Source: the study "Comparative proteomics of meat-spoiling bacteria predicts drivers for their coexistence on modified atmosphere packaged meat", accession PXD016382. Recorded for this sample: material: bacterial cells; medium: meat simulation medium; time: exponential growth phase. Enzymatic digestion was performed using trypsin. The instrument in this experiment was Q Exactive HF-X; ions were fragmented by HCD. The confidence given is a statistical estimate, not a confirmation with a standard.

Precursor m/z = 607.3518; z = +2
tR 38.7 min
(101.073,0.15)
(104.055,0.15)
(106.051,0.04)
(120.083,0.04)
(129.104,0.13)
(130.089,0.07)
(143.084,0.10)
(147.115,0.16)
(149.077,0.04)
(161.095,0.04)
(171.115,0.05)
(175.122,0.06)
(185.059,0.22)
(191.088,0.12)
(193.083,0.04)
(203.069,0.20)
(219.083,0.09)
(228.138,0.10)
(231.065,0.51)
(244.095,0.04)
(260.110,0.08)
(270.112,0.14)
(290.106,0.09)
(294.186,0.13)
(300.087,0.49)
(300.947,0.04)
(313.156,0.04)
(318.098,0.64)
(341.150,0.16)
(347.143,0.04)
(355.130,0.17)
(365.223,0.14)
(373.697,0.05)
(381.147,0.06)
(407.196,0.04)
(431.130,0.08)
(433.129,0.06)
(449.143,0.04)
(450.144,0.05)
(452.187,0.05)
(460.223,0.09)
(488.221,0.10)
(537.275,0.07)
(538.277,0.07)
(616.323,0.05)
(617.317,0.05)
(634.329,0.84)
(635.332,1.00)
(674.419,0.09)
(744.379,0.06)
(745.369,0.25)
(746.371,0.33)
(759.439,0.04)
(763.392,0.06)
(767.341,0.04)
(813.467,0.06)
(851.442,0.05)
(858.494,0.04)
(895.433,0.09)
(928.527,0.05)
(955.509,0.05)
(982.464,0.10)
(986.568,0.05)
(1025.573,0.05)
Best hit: VQQVVEAAIEK (90%)
Modifications: none
Molecular formula: C53H92N14O18
Error: +14.5 ppm
Share of listed intensity explained: 8%
Backbone bonds with an ion: 3 of 10
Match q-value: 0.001
Species: Brochothrix thermosphacta
Observed mass: 1212.689 Da
Ions assigned:
101.073 → Q immonium
129.104 → y1-H2O+
130.089 → y1-NH3+
147.115 → y1+
228.138 → b2+
759.439 → y7+
986.568 → y9+
Probable co-eluting peptide: DDSMQPGDAFK, 2+, precursor 605.76. Ions: b2+ 231.065, y2+ 294.186, b3+ 318.098, y3+ 365.223, b4+ 449.143, y5+ 537.275, y6+ 634.329